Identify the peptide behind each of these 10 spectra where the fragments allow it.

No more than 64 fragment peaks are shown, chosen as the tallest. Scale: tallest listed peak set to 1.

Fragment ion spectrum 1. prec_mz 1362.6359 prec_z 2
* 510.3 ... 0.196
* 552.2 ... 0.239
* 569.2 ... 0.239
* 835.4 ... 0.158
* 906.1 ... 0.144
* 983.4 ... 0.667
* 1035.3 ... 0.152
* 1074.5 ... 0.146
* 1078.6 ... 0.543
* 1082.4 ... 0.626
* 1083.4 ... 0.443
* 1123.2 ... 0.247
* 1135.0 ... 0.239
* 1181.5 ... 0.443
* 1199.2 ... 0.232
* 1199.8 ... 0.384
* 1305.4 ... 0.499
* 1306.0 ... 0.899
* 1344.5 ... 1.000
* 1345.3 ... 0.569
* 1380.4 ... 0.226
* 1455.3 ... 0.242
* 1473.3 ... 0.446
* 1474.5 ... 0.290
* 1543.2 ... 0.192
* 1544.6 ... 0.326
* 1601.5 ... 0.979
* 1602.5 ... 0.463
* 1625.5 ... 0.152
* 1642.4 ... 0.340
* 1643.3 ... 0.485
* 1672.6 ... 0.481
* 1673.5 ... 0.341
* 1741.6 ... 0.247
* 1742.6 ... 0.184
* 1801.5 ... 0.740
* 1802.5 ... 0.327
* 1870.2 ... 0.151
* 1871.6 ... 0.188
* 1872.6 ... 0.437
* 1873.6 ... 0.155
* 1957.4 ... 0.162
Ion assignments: y4 at 510.3, y9 at 983.4, y10 +V at 1082.4, y11 +V at 1181.5, y12 +Y at 1344.5, y13 +E at 1473.3, y14 +A at 1544.6, y15 +G at 1601.5, y16 +A at 1672.6, y17 +E at 1801.5, y18 +A at 1872.6, y20²⁺ +PW at 1078.6, y21²⁺ +I at 1135.0, y22²⁺ +E at 1199.8, y24²⁺ +PD at 1306.0, b5 at 569.2, b10 at 1123.2, b13 +GAE at 1380.4, b14 +Y at 1543.2, b15 +V at 1642.4, b16 +V at 1741.6, b5-NH3 at 552.2, b8-NH3 at 906.1, b9-NH3 at 1035.3, b15-NH3 at 1625.5, y10 M+1 at 1083.4, y13 M+1 at 1474.5, y15 M+1 at 1602.5, y16 M+1 at 1673.5, b16 M+1 at 1742.6, y17 M+1 at 1802.5, y18 M+1 at 1873.6
Likeliest peptide: NPDEIPWAEAGAEYVVESTGVFTDK
Posterior probability: 0.99
Molecular formula: C122H178N28O43 | Calculated monoisotopic mass: 2723.2603 Da | Bonds covered: 15 of 24 | From protein: Glyceraldehyde-3-phosphate dehydrogenase 1, cytosolic (GAPC1, Q0J8A4) | Protein's organism: Oryza sativa

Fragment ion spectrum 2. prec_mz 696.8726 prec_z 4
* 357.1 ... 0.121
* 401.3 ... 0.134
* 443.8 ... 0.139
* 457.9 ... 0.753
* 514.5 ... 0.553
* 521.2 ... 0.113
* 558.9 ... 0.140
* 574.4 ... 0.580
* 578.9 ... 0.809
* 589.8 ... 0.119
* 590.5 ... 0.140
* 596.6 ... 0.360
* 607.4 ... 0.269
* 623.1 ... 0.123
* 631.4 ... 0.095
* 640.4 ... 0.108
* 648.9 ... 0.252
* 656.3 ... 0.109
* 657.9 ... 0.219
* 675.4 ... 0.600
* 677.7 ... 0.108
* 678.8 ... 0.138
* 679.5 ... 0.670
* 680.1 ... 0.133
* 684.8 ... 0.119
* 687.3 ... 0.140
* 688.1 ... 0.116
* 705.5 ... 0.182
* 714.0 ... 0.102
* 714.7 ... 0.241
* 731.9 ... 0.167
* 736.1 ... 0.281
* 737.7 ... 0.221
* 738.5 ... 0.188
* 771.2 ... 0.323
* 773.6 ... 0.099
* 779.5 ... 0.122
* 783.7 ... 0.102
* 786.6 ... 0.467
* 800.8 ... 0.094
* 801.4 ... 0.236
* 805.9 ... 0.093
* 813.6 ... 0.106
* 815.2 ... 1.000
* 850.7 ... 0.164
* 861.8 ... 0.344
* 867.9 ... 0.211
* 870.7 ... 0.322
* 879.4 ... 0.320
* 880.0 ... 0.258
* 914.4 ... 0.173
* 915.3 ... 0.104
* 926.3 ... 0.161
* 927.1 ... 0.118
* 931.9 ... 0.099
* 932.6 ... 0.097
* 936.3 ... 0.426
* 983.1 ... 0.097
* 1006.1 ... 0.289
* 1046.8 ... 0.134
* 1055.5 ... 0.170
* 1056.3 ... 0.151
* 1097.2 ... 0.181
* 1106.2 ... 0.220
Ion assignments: y6 at 574.4, y7 +T at 675.4, y12²⁺ at 623.1, y13²⁺ +L at 679.5, y14²⁺ +L at 736.1, y15²⁺ +T at 786.6, y16²⁺ +G at 815.2, y17²⁺ +E at 879.4, y18²⁺ +L at 936.3, b7 at 801.4, b7²⁺ at 401.3, b8 +L at 914.4, b8²⁺ at 457.9, b10²⁺ +LE at 578.9, b11²⁺ +G at 607.4, b12²⁺ +T at 657.9, b13²⁺ +L at 714.7, b14²⁺ +L at 771.2, b18²⁺ at 1006.1, b20²⁺ +VT at 1106.2, b9²⁺ or b14³⁺ at 514.5, b8 M+1 at 915.3
Likeliest peptide: ALNEHHVLLEGTLLKPNMVTPGSDAK
Posterior probability: 0.99
Molecular formula: C122H202N34O38S | Calculated monoisotopic mass: 2783.4640 Da | Bonds covered: 11 of 25

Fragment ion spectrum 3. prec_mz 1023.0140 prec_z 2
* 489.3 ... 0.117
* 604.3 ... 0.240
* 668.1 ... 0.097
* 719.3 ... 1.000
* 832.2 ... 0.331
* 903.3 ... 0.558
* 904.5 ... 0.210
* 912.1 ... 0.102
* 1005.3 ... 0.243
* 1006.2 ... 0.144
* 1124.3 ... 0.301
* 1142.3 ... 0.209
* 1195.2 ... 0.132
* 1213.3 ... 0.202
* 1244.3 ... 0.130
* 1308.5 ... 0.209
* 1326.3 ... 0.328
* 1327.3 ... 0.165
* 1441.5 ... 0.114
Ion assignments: y3 +QWR at 489.3, y4 +D at 604.3, y5 +D at 719.3, y6 +L at 832.2, y7 +A at 903.3, y10 +EVI at 1244.3, b11 at 1142.3, b12 +A at 1213.3, b13 +L at 1326.3, b14 +D at 1441.5, b7-H2O at 668.1, b9-H2O at 912.1, b11-H2O at 1124.3, b12-H2O at 1195.2, b13-H2O at 1308.5, y7 M+1 at 904.5, b13 M+1 at 1327.3
Likeliest peptide: SASVELVDEVIALDDQWR
Posterior probability: 0.90
Molecular formula: C89H141N23O32 | Calculated monoisotopic mass: 2044.0113 Da | Bonds covered: 6 of 17

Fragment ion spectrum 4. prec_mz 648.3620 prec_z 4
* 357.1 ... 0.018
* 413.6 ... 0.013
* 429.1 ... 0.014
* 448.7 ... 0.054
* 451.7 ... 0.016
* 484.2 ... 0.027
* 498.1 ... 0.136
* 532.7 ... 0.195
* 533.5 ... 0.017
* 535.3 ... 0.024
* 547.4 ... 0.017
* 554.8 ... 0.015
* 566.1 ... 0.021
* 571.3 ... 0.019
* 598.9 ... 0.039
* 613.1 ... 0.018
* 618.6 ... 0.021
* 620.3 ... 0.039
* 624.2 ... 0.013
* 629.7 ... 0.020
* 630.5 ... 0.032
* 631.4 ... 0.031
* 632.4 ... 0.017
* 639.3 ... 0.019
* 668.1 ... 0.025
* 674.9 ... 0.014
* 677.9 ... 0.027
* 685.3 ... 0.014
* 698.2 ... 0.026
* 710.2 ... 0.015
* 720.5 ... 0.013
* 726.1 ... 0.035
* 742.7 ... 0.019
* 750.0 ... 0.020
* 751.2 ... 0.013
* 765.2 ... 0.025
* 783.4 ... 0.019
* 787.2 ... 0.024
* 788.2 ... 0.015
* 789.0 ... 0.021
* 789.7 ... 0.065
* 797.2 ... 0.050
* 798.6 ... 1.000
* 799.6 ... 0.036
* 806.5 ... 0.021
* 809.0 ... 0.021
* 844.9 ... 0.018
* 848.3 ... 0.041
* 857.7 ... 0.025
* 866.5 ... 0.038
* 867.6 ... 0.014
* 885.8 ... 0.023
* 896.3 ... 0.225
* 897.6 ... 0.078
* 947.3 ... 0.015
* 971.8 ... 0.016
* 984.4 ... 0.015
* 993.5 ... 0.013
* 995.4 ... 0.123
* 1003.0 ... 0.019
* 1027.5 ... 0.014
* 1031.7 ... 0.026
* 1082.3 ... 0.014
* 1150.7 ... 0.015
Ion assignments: y12²⁺ at 677.9, y15²⁺ +PGS at 798.6, y15³⁺ at 532.7, y17²⁺ +VV at 897.6, b7 at 698.2, b8 +V at 797.2, b9 +V at 896.3, b10 +V at 995.4, b10²⁺ at 498.1, b13²⁺ +PGS at 618.6
Likeliest peptide: LLEATGIVVVPGSGFGQVPGTWHIR
Posterior probability: 0.99
Molecular formula: C120H188N32O32 | Calculated monoisotopic mass: 2589.4067 Da | Bonds covered: 5 of 24

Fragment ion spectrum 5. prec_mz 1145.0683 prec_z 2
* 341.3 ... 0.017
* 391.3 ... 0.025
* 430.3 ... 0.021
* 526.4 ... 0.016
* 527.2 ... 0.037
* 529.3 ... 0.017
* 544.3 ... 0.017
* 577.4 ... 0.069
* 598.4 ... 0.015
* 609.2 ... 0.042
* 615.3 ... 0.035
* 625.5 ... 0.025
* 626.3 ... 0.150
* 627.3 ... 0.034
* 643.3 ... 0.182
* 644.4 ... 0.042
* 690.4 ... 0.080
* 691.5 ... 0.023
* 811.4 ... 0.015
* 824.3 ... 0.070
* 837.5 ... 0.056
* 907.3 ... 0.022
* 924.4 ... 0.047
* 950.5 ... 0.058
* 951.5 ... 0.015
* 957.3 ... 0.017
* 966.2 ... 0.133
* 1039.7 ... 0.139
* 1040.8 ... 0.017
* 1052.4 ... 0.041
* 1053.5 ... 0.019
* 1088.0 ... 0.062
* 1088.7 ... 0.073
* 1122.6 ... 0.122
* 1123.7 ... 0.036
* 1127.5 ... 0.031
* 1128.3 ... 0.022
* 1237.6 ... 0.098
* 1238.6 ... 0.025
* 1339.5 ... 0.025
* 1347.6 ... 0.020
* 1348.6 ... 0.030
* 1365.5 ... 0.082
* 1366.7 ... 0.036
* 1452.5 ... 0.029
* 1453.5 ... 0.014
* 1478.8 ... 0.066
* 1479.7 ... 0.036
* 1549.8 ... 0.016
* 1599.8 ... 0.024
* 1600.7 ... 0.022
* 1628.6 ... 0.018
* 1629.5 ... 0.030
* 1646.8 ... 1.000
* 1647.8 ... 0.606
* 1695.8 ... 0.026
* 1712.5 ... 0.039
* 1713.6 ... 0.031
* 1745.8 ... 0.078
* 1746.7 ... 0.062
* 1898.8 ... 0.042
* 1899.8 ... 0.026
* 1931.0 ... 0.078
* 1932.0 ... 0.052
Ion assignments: y3 +ESR at 391.3, y4 +W at 577.4, y5 +L at 690.4, y6 +F at 837.5, y7 +L at 950.5, y9 +GD at 1122.6, y10 +D at 1237.6, y11 +Q at 1365.5, y12 +L at 1478.8, y13 +A at 1549.8, y14 +P at 1646.8, y15 +V at 1745.8, y17 +GQ at 1931.0, y17²⁺ at 966.2, y18²⁺ +F at 1039.7, y19²⁺ +P at 1088.0, b5 at 544.3, b6 +V at 643.3, b8 +PA at 811.4, b9 +L at 924.4, b13 at 1339.5, b15 +LF at 1599.8, b17 +LW at 1898.8, y11-H2O at 1347.6, y11-NH3 at 1348.6, b3-H2O at 341.3, b5-NH3 at 527.2, b6-NH3 at 626.3, b9-NH3 at 907.3, b16-NH3 at 1695.8, a6 at 615.3, b6-NH3 M+1 at 627.3, b6 M+1 at 644.4, y5 M+1 at 691.5, y7 M+1 at 951.5, y9 M+1 at 1123.7, y10 M+1 at 1238.6, y12 M+1 at 1479.7, b15 M+1 at 1600.7, y14 M+1 at 1647.8, y15 M+1 at 1746.7, b17 M+1 at 1899.8, y17 M+1 at 1932.0
Likeliest peptide: NPFGQVPALQDGDLFLWESR
Posterior probability: 0.99
Molecular formula: C105H153N27O31 | Calculated monoisotopic mass: 2288.1226 Da | Bonds covered: 15 of 19 | From protein: Probable glutathione S-transferase GSTF2 (GSTF2, O82451) | Protein's organism: Oryza sativa

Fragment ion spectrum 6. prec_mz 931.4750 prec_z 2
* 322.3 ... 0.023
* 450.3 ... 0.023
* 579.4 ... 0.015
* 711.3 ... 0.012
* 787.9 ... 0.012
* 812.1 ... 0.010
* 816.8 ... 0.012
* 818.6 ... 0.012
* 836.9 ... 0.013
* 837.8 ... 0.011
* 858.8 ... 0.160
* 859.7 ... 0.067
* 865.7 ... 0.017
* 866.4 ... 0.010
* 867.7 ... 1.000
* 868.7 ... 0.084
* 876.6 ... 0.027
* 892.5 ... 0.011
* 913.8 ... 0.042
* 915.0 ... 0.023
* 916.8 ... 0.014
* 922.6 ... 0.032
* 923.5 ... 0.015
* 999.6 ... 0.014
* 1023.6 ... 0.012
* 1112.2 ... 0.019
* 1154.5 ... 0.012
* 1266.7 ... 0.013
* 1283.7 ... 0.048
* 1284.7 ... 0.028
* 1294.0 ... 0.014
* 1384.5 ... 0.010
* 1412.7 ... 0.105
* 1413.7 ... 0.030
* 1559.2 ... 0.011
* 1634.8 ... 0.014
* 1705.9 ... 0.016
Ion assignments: -
Likeliest peptide: not identified

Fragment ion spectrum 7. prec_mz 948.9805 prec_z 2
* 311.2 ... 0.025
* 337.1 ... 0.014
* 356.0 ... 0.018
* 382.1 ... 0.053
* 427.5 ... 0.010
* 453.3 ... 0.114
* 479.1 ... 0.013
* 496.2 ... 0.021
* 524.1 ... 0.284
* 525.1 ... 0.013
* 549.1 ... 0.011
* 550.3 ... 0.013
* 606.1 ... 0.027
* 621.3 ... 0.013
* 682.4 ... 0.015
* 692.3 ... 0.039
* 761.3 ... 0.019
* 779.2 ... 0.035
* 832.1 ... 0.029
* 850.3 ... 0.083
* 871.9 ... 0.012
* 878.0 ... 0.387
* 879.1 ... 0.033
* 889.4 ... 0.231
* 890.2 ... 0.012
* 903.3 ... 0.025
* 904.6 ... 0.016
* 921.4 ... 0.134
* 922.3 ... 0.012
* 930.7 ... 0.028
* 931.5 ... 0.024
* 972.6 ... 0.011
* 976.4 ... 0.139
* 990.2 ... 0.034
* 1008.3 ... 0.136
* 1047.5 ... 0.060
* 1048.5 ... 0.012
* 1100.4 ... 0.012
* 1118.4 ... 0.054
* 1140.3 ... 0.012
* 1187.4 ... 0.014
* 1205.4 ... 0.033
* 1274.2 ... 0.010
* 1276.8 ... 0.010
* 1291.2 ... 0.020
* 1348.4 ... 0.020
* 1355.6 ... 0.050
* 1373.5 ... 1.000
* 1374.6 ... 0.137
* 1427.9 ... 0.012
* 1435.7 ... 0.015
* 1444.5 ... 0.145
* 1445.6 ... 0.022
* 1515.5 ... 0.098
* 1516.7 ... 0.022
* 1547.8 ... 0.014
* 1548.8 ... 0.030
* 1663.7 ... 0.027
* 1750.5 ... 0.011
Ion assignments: y6 at 606.1, y8 +PW at 889.4, y9 +S at 976.4, y10 +A at 1047.5, y11 +A at 1118.4, y12 +S at 1205.4, y14 +PA at 1373.5, y15 +A at 1444.5, y16 +A at 1515.5, y19²⁺ +PAA at 878.0, b4 at 311.2, b5 +A at 382.1, b7 +AA at 524.1, b9 +PA at 692.3, b10 +S at 779.2, b11 +A at 850.3, b12 +A at 921.4, b13 +S at 1008.3, b18 at 1548.8, b19 +D at 1663.7, y11-H2O at 1100.4, y12-H2O at 1187.4, y14-H2O at 1355.6, b10-H2O at 761.3, b12-H2O at 903.3, a7 at 496.2, b7 M+1 at 525.1, b12 M+1 at 922.3, y10 M+1 at 1048.5, y14 M+1 at 1374.6, y15 M+1 at 1445.6, y16 M+1 at 1516.7
Likeliest peptide: AAPAAAAPASAASPWGSLDSK
Posterior probability: 0.99
Molecular formula: C83H129N23O28 | Calculated monoisotopic mass: 1895.9377 Da | Bonds covered: 13 of 20

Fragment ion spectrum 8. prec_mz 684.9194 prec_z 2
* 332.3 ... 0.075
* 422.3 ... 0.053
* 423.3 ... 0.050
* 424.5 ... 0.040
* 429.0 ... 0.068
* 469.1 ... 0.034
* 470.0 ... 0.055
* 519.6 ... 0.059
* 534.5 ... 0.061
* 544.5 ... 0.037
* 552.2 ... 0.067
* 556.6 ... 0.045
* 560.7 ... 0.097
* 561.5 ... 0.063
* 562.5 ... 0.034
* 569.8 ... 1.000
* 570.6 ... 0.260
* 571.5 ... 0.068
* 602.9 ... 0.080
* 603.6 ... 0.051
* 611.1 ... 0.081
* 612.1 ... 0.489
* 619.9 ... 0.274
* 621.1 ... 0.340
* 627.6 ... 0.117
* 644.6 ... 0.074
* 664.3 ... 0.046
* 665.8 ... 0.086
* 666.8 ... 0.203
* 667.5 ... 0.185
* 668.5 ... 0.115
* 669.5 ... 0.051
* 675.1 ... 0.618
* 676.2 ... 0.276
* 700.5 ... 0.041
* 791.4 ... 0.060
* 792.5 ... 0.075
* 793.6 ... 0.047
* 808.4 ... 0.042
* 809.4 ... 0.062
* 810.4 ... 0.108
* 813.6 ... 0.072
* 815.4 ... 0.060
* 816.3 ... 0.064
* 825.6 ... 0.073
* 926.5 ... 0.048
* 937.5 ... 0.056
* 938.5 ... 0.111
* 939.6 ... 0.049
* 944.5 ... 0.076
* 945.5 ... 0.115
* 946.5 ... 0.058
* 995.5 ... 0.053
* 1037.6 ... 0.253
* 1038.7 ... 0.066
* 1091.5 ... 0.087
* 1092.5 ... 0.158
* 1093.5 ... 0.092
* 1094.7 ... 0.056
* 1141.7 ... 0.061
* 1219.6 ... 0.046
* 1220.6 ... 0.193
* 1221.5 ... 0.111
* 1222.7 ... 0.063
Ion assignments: y3 +GKK at 332.3, y5 +PD at 544.5, y6 +R at 700.5, y7 +I at 813.6, y8 +L at 926.5, y10 +NT at 1141.7, y11²⁺ +V at 621.1, b7 at 825.6, b9 +PD at 1037.6, b7-NH3 at 808.4, b11²⁺ or y11-H2O²⁺ at 612.1, b9 M+1 at 1038.7
Likeliest peptide: KVNTLIRPDGKK
Posterior probability: 0.98
Molecular formula: C60H109N19O17 | Calculated monoisotopic mass: 1367.8249 Da | Bonds covered: 7 of 11

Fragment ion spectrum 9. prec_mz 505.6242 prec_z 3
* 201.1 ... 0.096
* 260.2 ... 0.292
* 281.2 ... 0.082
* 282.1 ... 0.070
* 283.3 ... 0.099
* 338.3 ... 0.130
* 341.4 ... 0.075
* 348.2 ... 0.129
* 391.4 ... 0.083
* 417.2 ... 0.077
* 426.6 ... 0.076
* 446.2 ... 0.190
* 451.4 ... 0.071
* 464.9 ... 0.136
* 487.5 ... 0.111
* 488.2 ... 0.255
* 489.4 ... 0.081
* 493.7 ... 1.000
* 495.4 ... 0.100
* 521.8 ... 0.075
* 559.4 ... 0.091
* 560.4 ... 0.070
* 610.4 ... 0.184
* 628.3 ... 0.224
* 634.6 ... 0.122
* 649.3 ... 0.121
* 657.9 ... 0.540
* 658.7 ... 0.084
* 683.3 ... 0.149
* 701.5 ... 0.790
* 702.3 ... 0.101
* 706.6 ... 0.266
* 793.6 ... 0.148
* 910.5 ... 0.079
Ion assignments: y2 +LK at 260.2, y4 +AD at 446.2, y5 +L at 559.4, y6 +F at 706.6, y7 +S at 793.6, y12²⁺ at 657.9, y13²⁺ +S at 701.5, b2 +IS at 201.1, b12²⁺ at 628.3
Likeliest peptide: ISTVHALSFLADLK
Posterior probability: 0.98
Molecular formula: C70H115N17O20 | Calculated monoisotopic mass: 1513.8504 Da | Bonds covered: 7 of 13

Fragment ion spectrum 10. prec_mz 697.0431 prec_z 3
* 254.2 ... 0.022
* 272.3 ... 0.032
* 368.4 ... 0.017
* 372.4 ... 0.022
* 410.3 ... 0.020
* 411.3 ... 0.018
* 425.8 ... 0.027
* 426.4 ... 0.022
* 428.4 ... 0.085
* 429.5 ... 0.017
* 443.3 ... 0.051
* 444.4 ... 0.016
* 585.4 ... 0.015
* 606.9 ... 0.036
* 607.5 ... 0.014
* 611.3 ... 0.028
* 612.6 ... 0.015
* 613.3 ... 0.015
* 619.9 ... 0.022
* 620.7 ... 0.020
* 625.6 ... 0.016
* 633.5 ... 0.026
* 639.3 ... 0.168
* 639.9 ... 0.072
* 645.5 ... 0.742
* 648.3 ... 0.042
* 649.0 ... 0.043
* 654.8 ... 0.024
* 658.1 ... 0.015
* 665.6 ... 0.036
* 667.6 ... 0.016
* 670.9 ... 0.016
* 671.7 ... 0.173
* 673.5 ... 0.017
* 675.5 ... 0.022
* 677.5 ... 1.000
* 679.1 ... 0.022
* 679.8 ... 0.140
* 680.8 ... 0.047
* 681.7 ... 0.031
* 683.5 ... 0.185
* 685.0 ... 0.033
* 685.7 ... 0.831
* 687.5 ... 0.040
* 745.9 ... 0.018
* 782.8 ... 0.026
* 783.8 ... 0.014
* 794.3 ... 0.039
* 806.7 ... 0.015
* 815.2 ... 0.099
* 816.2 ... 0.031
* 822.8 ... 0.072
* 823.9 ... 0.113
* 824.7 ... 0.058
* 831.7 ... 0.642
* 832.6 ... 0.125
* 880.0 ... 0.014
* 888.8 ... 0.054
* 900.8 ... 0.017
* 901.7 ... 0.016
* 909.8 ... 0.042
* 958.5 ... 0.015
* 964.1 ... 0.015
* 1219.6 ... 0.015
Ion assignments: y3 +RPR at 428.4, y7 at 794.3, y16²⁺ at 823.9, b4 at 443.3, b8²⁺ at 425.8, b17²⁺ at 831.7, b18²⁺ +R at 909.8, y2-H2O at 254.2, y3-H2O at 410.3, y16-H2O²⁺ at 815.2, b7-NH3 at 677.5, b19³⁺ or b13-H2O²⁺ at 639.3, y3 M+1 at 429.5, b4 M+1 at 444.4
Likeliest peptide: KSARPPGRPFGSGPPGDRPR
Posterior probability: 0.90
Molecular formula: C90H145N33O25 | Calculated monoisotopic mass: 2088.1089 Da | Bonds covered: 5 of 19 | From protein: Small ribosomal subunit protein eS10z (RPS10-1, P0DKK8) | Protein's organism: Oryza sativa

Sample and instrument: Sample origin: Oryza sativa. The proteins underwent trypsin digestion. The mass spectrometer was LTQ Orbitrap. MS2 resolution: low (0.5 m/z tolerance).